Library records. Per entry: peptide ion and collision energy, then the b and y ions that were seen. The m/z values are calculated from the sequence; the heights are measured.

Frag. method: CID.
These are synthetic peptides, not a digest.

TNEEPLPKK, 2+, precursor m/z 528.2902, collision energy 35
216.10	270	b2+
243.18	10	y4++
275.21	53	y2+
345.14	184	b3+
356.22	21	y6++
372.26	473	y3+
420.74	143	y7++
455.24	99	b8++
474.18	335	b4+
477.77	331	y8++
485.34	144	y4+
571.24	34	b5+
582.40	999	y5+
684.32	245	b6+
711.44	290	y6+
781.37	48	b7+
840.48	528	y7+
909.47	159	b8+
954.53	12	y8+

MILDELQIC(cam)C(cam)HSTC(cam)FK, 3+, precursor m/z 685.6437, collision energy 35
245.13	52	b2+
321.65	1	y5++
358.22	18	b3+
390.18	3	y6++
454.21	2	y3+
470.19	6	y7++
473.24	12	b4+
550.21	40	y8++
555.26	7	y4+
602.29	12	b5+
642.29	18	y5+
670.78	56	y10++
707.32	1	b11++
715.37	11	b6+
779.35	3	y6+
791.84	64	y12++
801.36	2	b13++
843.43	11	b7+
849.36	240	y13++
905.90	999	y14++
939.38	3	y7+
954.91	1	b15++
956.51	11	b8+
962.44	84	y15++
1099.41	4	y8+
1116.54	1	b9+
1212.50	1	y9+
1340.55	1	y10+

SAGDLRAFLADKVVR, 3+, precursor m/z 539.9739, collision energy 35
159.08	111	b2+
175.12	148	y1+
187.13	9	y3++
216.10	41	b3+
251.18	314	y4++
274.19	208	y2+
300.66	62	b6++
308.69	185	y5++
331.12	124	b4+
336.18	24	b7++
373.26	842	y3+
400.75	258	y7++
409.71	106	b8++
444.21	54	b5+
466.25	318	b9++
501.35	820	y4+
501.77	820	b10++
509.81	88	y9++
587.86	121	y10++
600.31	122	b6+
616.38	975	y5+
623.33	58	b12++
671.35	153	b7+
672.87	216	b13++
687.41	999	y6+
701.91	300	y12++
722.40	342	b14++
765.94	730	y14++
800.50	314	y7+
818.42	530	b8+
931.50	399	b9+
947.57	31	y8+
1002.54	222	b10+
1018.60	35	y9+
1117.56	379	b11+
1174.71	1	y10+
1245.66	5	b12+
1287.79	3	y11+
1402.82	1	y12+

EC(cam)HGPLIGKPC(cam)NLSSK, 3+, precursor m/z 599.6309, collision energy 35
214.07	3	b3++
234.14	29	y2+
242.58	12	b4++
290.08	42	b2+
291.11	4	b5++
321.18	20	y3+
403.20	303	y7++
404.19	35	b7++
427.14	64	b3+
434.26	15	y4+
467.24	45	y8++
484.16	86	b4+
495.76	363	y9++
496.75	70	b9++
545.28	63	b10++
548.30	50	y5+
552.30	48	y10++
581.21	303	b5+
657.37	397	y12++
682.32	21	b12++
685.88	999	y13++
694.30	54	b6+
708.33	36	y6+
738.86	29	b13++
754.41	779	y14++
805.39	730	y7+
807.38	153	b7+
825.89	148	b15++
834.42	60	y15++
864.40	50	b8+
933.48	23	y8+
990.50	57	y9+
992.50	31	b9+
1103.59	11	y10+
1216.67	2	y11+
1313.72	2	y12+